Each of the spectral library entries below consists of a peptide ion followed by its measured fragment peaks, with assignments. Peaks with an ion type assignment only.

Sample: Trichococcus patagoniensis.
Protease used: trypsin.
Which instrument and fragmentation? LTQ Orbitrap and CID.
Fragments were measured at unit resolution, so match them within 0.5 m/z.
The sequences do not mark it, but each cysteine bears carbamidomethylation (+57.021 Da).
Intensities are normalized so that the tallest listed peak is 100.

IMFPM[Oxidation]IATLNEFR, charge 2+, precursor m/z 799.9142
(322.2 | 5) "y(2)"
(595.2 | 9) "y(10)-H2O++"
(604.2 | 67) "y(10)++"
(668.8 | 17) "y(11)-H2O++"
(677.7 | 100) "y(11)++"
(743.2 | 10) "y(12)++"
(749.1 | 9) "b(6)"
(820.0 | 7) "b(7)"
(850.2 | 13) "y(7)"
(963.3 | 13) "y(8)"
(1110.4 | 9) "y(9)"
(1207.7 | 88) "y(10)"
(1277.6 | 8) "b(11)"
(1354.5 | 31) "y(11)"
Probability correct: 99%